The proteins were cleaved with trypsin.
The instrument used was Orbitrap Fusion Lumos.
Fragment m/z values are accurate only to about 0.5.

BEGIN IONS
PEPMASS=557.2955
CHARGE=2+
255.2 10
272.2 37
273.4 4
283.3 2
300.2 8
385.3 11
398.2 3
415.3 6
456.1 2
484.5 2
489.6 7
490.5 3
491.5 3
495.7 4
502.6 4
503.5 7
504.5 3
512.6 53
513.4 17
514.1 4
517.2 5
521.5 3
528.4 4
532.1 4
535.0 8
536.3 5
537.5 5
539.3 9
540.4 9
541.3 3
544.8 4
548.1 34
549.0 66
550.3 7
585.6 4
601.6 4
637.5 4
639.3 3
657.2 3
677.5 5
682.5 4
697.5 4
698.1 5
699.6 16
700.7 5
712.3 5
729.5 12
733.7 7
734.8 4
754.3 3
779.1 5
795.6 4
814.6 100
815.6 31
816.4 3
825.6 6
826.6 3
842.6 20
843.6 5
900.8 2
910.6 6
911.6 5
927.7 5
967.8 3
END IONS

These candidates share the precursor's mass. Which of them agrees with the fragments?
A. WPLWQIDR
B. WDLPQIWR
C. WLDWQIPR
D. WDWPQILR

Answer C: WLDWQIPR.

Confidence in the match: confident, 99%
Matched peaks: {"385.3": "y3", "699.6": "y5", "814.6": "y6", "927.7": "y7", "300.2": "b2", "415.3": "b3", "729.5": "b5", "842.6": "b6", "255.2": "y2-17", "682.5": "y5-17", "910.6": "y7-17", "825.6": "b6-17", "272.2": "y2 or a2", "548.1": "prec-18^2", "700.7": "y5 M+1", "815.6": "y6 M+1", "826.6": "b6-17 M+1", "843.6": "b6 M+1"}